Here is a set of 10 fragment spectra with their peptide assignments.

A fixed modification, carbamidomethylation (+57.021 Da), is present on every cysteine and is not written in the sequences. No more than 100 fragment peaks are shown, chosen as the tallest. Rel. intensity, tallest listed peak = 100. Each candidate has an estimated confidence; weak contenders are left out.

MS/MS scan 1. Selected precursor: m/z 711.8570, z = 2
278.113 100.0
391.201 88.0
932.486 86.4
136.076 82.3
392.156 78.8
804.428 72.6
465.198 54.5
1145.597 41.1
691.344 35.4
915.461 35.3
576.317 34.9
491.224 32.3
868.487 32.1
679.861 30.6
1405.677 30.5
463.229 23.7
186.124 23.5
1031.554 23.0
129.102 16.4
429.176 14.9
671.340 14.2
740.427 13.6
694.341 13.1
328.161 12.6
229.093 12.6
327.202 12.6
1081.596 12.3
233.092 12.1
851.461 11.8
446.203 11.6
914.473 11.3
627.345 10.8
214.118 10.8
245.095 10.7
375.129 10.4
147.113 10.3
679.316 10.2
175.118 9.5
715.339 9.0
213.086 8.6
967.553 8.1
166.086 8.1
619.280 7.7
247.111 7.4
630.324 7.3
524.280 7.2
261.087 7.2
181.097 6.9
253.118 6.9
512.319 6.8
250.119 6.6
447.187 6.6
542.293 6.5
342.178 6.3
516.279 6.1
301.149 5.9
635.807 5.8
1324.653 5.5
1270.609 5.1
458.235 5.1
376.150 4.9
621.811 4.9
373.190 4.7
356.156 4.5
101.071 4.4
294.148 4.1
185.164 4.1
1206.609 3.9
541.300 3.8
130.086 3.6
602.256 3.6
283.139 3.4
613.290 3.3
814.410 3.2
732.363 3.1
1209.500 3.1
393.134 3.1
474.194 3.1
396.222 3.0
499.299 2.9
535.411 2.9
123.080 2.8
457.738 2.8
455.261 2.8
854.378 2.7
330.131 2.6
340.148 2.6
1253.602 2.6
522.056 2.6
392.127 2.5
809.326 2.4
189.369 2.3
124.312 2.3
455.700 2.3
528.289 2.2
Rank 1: YNNVQLDGKPM[Oxidation]K
Confidence: high, 99%
Monoisotopic mass: 1421.6973 Da
Share of listed intensity explained: 76%
Cleavages seen: 10 of 11
Measured neutral mass: 1421.699 Da
Residues the ladder does not order: G8-K9
Identified fragments: 101.071 is immonium Q; 129.102 is y(1)-H2O; 130.086 is y(1)-NH3; 136.076 is immonium Y; 147.113 is y(1); 186.124 is internal GK; 214.118 is internal NV; 229.093 is internal NN; 245.095 is internal PM[Oxidation]; 250.119 is a(2); 261.087 is b(2)-NH3; 278.113 is b(2); 294.148 is y(2); 301.149 is internal DGK; 327.202 is y(3)-CH4SO; 328.161 is internal NNV; 342.178 is internal NVQ; 373.190 is y(3)-H2O; 375.129 is b(3)-NH3; 391.201 is y(3); 392.156 is b(3); 455.261 is internal NVQL; 457.738 is y(8)-H2O²⁺; 458.235 is y(8)-NH3²⁺; 463.229 is a(4); 474.194 is b(4)-NH3; 491.224 is b(4); 512.319 is y(5)-CH4SO; 516.279 is y(9)²⁺; 576.317 is y(5); 602.256 is b(5)-NH3; 619.280 is b(5); 621.811 is y(11)-NH3²⁺; 627.345 is y(6)-CH4SO; 630.324 is y(11)²⁺; 679.861 is parent-CH4SO²⁺; 691.344 is y(6); 715.339 is b(6)-NH3; 732.363 is b(6); 740.427 is y(7)-CH4SO; 804.428 is y(7); 868.487 is y(8)-CH4SO; 914.473 is y(8)-H2O; 915.461 is y(8)-NH3; 932.486 is y(8); 967.553 is y(9)-CH4SO; 1031.554 is y(9); 1081.596 is y(10)-CH4SO; 1145.597 is y(10)

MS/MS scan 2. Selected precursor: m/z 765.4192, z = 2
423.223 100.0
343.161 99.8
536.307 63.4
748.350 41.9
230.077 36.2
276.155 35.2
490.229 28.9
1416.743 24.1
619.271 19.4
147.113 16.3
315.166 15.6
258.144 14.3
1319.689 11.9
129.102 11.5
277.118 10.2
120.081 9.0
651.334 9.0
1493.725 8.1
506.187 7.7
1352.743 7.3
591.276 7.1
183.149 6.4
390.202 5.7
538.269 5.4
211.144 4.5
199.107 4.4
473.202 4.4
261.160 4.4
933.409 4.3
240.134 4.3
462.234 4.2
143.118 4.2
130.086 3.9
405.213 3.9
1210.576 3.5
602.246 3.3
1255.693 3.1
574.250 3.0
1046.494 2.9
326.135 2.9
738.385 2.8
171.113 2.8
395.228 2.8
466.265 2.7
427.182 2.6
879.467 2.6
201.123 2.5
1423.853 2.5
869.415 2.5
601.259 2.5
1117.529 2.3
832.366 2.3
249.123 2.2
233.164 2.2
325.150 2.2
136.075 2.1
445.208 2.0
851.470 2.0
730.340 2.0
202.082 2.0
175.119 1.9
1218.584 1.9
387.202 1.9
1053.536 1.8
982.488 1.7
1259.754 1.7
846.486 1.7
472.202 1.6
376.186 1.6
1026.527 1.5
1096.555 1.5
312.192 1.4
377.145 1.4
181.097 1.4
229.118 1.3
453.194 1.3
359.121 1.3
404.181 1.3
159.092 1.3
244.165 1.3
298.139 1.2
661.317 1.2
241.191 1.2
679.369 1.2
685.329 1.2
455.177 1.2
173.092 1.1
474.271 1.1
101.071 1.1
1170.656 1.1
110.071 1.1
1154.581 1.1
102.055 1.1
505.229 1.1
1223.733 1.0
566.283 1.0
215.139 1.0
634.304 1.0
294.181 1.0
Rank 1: LPPEEILSLPM[Oxidation]FK
Confidence: fairly high, 90%
Monoisotopic mass: 1528.8211 Da
Share of listed intensity explained: 15%
Cleavages seen: 8 of 12
Measured neutral mass: 1528.824 Da
Residues the ladder does not order: P3-E5, S8-L9, P10-M11
Identified fragments: 102.055 is immonium E; 120.081 is immonium F; 129.102 is y(1)-H2O; 130.086 is y(1)-NH3; 147.113 is y(1); 183.149 is a(2); 211.144 is b(2); 294.181 is y(2); 474.271 is y(8)-NH3²⁺; 538.269 is y(4); 566.283 is b(5); 679.369 is b(6); 738.385 is y(6); 851.470 is y(7); 1255.693 is y(11)-CH4SO; 1319.689 is y(11); 1352.743 is y(12)-CH4SO; 1416.743 is y(12)

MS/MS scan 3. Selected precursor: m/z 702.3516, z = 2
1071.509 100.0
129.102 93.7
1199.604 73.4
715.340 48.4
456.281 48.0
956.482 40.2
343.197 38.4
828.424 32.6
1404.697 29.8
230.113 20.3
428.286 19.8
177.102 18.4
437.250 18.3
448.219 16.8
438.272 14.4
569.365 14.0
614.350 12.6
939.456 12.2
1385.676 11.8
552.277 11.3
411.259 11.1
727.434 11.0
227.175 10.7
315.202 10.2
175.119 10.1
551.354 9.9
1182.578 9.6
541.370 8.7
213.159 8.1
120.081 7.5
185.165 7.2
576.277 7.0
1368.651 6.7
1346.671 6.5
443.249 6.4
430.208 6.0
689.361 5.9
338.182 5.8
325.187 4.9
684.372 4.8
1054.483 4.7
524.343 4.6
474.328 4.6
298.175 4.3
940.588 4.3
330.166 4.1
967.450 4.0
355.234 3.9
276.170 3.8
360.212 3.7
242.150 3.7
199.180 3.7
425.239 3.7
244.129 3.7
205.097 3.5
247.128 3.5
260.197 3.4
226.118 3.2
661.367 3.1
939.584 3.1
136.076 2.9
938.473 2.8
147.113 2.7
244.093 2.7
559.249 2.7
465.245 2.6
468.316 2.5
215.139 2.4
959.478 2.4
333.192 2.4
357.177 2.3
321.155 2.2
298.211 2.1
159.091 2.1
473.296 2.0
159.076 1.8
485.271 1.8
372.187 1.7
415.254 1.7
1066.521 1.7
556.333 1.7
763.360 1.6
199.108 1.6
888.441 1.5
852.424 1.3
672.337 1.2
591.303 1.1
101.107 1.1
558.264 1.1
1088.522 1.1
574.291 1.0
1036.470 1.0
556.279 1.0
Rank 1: GFKDQIYDVYR
Confidence: high, 99%
Monoisotopic mass: 1402.6881 Da
Share of listed intensity explained: 50%
Cleavages seen: 10 of 10
Measured neutral mass: 1402.689 Da
Residues the ladder does not order: none
Identified fragments: 101.107 is immonium K; 120.081 is immonium F; 136.076 is immonium Y; 175.119 is y(1); 177.102 is a(2); 205.097 is b(2); 242.150 is internal QI; 244.093 is internal DQ; 244.129 is internal KD; 276.170 is internal FK; 321.155 is y(2)-NH3; 333.192 is b(3); 338.182 is y(2); 357.177 is internal DQI; 372.187 is internal KDQ; 430.208 is b(4)-H2O; 437.250 is y(3); 448.219 is b(4); 485.271 is internal KDQI; 552.277 is y(4); 558.264 is b(5)-H2O; 559.249 is b(5)-NH3; 576.277 is b(5); 591.303 is y(9)-H2O²⁺; 661.367 is a(6); 672.337 is b(6)-NH3; 689.361 is b(6); 715.340 is y(5); 828.424 is y(6); 852.424 is b(7); 938.473 is y(7)-H2O; 939.456 is y(7)-NH3; 956.482 is y(7); 967.450 is b(8); 1054.483 is y(8)-NH3; 1066.521 is b(9); 1071.509 is y(8); 1182.578 is y(9)-NH3; 1199.604 is y(9); 1346.671 is y(10)

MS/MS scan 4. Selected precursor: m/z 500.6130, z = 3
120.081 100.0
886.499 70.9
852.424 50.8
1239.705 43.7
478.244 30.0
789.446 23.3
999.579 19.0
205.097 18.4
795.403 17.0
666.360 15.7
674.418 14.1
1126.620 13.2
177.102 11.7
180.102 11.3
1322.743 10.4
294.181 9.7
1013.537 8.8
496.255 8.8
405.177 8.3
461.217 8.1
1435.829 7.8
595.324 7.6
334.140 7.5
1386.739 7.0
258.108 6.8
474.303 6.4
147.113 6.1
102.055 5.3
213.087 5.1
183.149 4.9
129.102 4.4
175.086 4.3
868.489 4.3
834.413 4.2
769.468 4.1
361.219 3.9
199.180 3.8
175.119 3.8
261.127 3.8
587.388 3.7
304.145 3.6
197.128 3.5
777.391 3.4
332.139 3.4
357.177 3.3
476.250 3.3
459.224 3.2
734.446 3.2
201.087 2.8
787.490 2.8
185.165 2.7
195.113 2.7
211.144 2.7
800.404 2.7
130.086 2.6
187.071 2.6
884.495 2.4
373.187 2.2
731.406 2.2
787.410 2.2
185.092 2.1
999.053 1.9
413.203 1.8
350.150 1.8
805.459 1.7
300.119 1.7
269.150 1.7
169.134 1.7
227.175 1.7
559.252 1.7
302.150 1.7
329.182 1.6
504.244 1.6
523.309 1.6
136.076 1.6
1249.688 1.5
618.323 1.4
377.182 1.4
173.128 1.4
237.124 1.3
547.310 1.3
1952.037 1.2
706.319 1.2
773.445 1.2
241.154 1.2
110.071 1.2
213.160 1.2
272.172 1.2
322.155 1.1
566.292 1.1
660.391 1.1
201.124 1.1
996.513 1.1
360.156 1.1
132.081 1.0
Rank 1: LM[Oxidation]LIEDEVIRPR
Confidence: fairly high, 90%
Monoisotopic mass: 1498.8177 Da
Share of listed intensity explained: 15%
Cleavages seen: 8 of 11
Measured neutral mass: 1498.817 Da
Residues the ladder does not order: E7-R10
Identified fragments: 102.055 is immonium E; 175.119 is y(1); 197.128 is b(2)-CH4SO; 261.127 is b(2); 272.172 is y(2); 769.468 is y(6); 884.495 is y(7); 996.513 is y(8)-NH3; 1013.537 is y(8); 1126.620 is y(9); 1239.705 is y(10); 1322.743 is y(11)-CH4SO; 1386.739 is y(11)

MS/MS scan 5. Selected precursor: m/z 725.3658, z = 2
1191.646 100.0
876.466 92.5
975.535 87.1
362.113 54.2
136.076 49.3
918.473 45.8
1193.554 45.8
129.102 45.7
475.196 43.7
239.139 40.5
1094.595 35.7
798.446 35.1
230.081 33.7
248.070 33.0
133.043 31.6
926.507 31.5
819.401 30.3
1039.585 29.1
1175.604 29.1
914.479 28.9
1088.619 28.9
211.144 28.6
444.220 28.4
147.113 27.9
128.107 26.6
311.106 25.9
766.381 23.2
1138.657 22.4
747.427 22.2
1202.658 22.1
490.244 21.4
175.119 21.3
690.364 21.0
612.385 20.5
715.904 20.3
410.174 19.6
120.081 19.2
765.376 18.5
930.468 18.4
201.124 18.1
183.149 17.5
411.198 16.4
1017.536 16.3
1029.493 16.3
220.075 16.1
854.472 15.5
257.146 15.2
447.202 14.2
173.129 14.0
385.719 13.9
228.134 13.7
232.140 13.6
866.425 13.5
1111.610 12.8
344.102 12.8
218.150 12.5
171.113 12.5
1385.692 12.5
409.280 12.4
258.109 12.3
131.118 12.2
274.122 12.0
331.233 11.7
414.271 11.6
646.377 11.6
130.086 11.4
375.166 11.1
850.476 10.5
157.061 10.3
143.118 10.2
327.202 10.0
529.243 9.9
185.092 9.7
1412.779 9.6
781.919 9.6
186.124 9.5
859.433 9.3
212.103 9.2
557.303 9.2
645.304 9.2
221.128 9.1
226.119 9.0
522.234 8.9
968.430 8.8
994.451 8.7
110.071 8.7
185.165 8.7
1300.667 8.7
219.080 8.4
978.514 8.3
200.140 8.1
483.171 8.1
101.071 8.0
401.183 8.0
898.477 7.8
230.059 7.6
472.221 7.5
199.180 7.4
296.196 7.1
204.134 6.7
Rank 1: CSNLVETSDIIAK
Confidence: high, 99%
Monoisotopic mass: 1448.7181 Da
Share of listed intensity explained: 31%
Cleavages seen: 9 of 12
Measured neutral mass: 1448.717 Da
Residues the ladder does not order: C1-S2, S8-I10
Identified fragments: 129.102 is y(1)-H2O; 130.086 is y(1)-NH3; 133.043 is a(1); 147.113 is y(1); 200.140 is y(2)-H2O; 201.124 is y(2)-NH3; 218.150 is y(2); 220.075 is a(2); 230.059 is b(2)-H2O; 248.070 is b(2); 327.202 is internal NLV; 331.233 is y(3); 344.102 is b(3)-H2O; 362.113 is b(3); 447.202 is a(4); 475.196 is b(4); 646.377 is y(6); 747.427 is y(7); 859.433 is y(8)-NH3; 876.466 is y(8); 975.535 is y(9); 1088.619 is y(10); 1202.658 is y(11)

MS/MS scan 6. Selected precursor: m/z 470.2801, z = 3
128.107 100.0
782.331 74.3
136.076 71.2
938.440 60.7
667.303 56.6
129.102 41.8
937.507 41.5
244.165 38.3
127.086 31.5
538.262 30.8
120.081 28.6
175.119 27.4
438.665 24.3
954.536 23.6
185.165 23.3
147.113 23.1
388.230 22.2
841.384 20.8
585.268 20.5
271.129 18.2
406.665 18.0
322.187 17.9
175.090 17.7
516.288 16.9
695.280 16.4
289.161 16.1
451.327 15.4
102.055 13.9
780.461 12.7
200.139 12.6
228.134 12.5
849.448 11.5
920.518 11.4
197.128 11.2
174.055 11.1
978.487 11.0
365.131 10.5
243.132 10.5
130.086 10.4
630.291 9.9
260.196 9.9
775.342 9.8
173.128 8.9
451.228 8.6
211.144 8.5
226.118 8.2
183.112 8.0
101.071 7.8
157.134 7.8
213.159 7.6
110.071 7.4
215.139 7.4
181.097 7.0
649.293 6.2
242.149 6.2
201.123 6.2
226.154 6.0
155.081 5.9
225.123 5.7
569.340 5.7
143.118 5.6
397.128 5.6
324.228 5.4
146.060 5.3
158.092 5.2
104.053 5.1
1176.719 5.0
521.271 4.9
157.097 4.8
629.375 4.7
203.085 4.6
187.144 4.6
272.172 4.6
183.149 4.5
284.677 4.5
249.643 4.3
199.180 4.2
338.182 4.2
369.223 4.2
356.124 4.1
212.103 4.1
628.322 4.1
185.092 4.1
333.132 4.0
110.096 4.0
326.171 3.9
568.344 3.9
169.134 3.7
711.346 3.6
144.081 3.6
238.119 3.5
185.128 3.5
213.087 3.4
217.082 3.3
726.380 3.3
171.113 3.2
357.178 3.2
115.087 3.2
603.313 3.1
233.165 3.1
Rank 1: VLNKPVEIQVGGR
Confidence: fairly high, 90%
Monoisotopic mass: 1407.8198 Da
Share of listed intensity explained: 16%
Cleavages seen: 7 of 12
Measured neutral mass: 1407.818 Da
Residues the ladder does not order: V1-L2, N3-K4, P5-E7
Identified fragments: 101.071 is immonium Q; 102.055 is immonium E; 158.092 is y(1)-NH3; 175.119 is y(1); 185.165 is a(2); 213.159 is b(2); 289.161 is y(3); 388.230 is y(4); 516.288 is y(5); 629.375 is y(6); 780.461 is b(7); 937.507 is y(9)-NH3; 954.536 is y(9)

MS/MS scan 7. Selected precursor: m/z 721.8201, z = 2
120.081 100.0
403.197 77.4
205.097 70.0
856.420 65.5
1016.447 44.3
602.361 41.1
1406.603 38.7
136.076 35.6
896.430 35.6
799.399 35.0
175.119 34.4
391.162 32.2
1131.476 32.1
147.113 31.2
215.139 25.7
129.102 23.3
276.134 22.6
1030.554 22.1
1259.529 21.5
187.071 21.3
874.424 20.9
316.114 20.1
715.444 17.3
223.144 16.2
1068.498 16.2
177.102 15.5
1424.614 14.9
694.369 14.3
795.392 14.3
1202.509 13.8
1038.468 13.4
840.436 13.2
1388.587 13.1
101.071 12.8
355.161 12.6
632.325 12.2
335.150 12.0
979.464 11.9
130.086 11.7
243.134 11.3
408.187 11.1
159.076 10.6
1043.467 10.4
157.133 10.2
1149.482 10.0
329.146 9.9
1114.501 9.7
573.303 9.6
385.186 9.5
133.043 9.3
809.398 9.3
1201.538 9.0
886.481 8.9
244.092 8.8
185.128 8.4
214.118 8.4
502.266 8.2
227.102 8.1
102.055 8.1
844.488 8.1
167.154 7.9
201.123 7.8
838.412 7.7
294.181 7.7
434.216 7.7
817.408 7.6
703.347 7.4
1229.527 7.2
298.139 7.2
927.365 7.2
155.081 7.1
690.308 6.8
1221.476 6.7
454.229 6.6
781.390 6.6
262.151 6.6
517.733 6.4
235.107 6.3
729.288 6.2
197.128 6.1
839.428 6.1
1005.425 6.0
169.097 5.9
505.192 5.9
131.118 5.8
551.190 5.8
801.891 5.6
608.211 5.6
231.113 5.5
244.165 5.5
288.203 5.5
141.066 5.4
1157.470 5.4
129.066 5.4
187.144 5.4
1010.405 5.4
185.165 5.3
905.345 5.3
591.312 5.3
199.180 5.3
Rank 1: VNDAM[Oxidation]SDFLVCR
Confidence: fairly high, 90%
Monoisotopic mass: 1441.6330 Da
Share of listed intensity explained: 18%
Cleavages seen: 9 of 11
Measured neutral mass: 1441.626 Da
Residues the ladder does not order: V1-N2, F8-L9
Identified fragments: 120.081 is immonium F; 133.043 is immonium C(cam); 175.119 is y(1); 214.118 is b(2); 329.146 is b(3); 335.150 is y(2); 434.216 is y(3); 694.369 is y(5); 809.398 is y(6); 896.430 is y(7); 979.464 is y(8)-CH4SO; 1043.467 is y(8); 1114.501 is y(9); 1229.527 is y(10)

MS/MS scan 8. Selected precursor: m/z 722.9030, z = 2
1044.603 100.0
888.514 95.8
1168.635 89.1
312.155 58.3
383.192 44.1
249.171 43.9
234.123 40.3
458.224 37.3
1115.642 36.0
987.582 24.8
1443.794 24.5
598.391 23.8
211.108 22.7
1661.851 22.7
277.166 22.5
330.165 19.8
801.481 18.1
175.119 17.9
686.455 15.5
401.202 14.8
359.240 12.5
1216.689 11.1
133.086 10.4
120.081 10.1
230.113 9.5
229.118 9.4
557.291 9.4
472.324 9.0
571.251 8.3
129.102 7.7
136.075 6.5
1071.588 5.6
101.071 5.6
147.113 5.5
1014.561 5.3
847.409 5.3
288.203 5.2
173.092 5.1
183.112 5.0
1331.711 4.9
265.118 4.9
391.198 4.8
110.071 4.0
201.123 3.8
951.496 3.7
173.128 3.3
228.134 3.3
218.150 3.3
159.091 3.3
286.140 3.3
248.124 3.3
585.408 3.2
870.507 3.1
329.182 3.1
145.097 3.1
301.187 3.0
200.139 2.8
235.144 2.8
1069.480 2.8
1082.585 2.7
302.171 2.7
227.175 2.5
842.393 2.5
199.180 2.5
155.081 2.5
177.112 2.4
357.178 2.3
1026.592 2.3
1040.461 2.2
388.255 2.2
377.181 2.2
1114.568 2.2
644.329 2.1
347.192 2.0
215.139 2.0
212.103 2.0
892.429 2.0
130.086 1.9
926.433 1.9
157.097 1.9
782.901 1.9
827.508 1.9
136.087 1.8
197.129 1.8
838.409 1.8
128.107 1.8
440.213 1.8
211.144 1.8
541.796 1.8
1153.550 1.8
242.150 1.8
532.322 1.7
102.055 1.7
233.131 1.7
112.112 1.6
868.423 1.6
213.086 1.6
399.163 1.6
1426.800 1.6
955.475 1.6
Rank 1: [Acetyl]-SVTAGVSDTIIAIR
Confidence: high, 99%
Monoisotopic mass: 1443.7933 Da
Share of listed intensity explained: 59%
Cleavages seen: 12 of 13
Measured neutral mass: 1443.791 Da
Residues the ladder does not order: S1-V2
Identified fragments: 102.055 is a(1); 129.102 is internal GV-CO; 145.097 is internal TA-CO; 155.081 is internal TA-H2O; 157.097 is internal GV; 173.092 is internal TA; 175.119 is y(1); 197.129 is internal TI-H2O; 199.180 is internal II-CO; 201.123 is a(2); 211.108 is b(2)-H2O; 212.103 is internal TAG-H2O; 215.139 is internal TI; 227.175 is internal II; 228.134 is internal AGV; 229.118 is b(2); 230.113 is internal TAG; 288.203 is y(2); 302.171 is a(3); 312.155 is b(3)-H2O; 329.182 is internal VTAG; 330.165 is b(3); 359.240 is y(3); 383.192 is b(4)-H2O; 401.202 is b(4); 440.213 is b(5)-H2O; 458.224 is b(5); 472.324 is y(4); 557.291 is b(6); 585.408 is y(5); 644.329 is b(7); 686.455 is y(6); 801.481 is y(7); 842.393 is b(9)-H2O; 870.507 is y(8)-H2O; 888.514 is y(8); 955.475 is b(10)-H2O; 987.582 is y(9); 1026.592 is y(10)-H2O; 1044.603 is y(10); 1115.642 is y(11); 1216.689 is y(12)

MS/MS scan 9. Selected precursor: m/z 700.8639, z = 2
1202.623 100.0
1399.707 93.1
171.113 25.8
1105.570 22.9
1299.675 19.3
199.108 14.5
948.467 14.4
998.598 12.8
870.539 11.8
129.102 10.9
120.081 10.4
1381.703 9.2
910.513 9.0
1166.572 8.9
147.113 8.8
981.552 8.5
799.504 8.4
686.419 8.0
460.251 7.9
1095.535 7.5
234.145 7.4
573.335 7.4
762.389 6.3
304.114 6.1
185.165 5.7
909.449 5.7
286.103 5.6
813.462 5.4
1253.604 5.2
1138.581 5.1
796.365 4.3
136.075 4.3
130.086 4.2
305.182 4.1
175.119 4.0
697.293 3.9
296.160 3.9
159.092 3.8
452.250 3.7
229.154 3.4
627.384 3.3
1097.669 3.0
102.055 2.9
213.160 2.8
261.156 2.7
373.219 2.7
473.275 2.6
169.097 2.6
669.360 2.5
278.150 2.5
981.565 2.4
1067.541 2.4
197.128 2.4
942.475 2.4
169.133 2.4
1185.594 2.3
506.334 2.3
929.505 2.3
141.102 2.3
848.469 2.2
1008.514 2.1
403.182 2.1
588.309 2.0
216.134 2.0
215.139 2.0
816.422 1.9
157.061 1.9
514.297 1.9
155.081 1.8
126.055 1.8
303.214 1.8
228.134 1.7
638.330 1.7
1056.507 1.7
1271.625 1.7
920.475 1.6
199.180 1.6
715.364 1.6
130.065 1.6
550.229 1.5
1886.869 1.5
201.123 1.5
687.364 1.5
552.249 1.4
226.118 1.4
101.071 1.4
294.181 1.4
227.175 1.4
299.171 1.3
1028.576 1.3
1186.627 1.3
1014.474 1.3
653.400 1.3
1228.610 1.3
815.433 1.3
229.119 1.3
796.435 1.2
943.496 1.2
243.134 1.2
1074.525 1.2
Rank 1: TPPPVLVFCENK
Confidence: high, 99%
Monoisotopic mass: 1399.7170 Da
Share of listed intensity explained: 42%
Cleavages seen: 10 of 11
Measured neutral mass: 1399.713 Da
Residues the ladder does not order: C9-E10
Identified fragments: 102.055 is immonium E; 120.081 is immonium F; 129.102 is y(1)-H2O; 130.086 is y(1)-NH3; 147.113 is y(1); 171.113 is a(2); 199.108 is b(2); 261.156 is y(2); 278.150 is b(3)-H2O; 294.181 is internal PPV; 296.160 is b(3); 506.334 is internal PPVLV; 550.229 is y(4); 653.400 is internal PPVLVF; 686.419 is b(7)-H2O; 697.293 is y(5); 796.365 is y(6); 909.449 is y(7); 1008.514 is y(8); 1105.570 is y(9); 1185.594 is y(10)-NH3; 1202.623 is y(10); 1299.675 is y(11)

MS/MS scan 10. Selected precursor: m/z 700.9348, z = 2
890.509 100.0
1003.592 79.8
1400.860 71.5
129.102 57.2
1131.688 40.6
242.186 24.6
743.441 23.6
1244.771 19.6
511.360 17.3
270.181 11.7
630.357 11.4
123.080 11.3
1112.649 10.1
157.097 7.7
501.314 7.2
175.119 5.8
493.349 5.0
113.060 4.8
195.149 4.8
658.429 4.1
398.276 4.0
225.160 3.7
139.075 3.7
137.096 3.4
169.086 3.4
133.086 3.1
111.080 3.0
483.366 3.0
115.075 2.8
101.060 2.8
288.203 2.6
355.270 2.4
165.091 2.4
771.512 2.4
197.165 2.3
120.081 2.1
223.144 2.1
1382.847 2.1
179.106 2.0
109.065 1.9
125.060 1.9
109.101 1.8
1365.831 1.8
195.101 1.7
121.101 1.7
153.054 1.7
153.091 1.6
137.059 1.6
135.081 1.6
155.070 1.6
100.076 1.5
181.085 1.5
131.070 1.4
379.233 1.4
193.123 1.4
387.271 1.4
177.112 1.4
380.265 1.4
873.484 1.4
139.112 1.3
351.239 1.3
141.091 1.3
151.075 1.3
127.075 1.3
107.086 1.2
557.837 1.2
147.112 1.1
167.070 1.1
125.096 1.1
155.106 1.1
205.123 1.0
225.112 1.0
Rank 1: GVLKIFLENVIR
Confidence: high, 99%
Monoisotopic mass: 1399.8551 Da
Share of listed intensity explained: 82%
Cleavages seen: 10 of 11
Measured neutral mass: 1399.855 Da
Residues the ladder does not order: G1-V2
Identified fragments: 120.081 is immonium F; 129.102 is a(2); 157.097 is b(2); 175.119 is y(1); 242.186 is a(3); 270.181 is b(3); 288.203 is y(2); 355.270 is internal LKI; 380.265 is b(4)-H2O; 387.271 is y(3); 398.276 is b(4); 483.366 is a(5); 493.349 is b(5)-H2O; 501.314 is y(4); 511.360 is b(5); 557.837 is y(9)-NH3²⁺; 630.357 is y(5); 658.429 is b(6); 743.441 is y(6); 771.512 is b(7); 873.484 is y(7)-NH3; 890.509 is y(7); 1003.592 is y(8); 1131.688 is y(9); 1244.771 is y(10); 1400.860 is parent

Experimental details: The sample was taken from Nicotiana benthamiana. The sample was digested using trypsin. Fragment peaks have been charge-reduced to 1+ wherever their charge could be determined.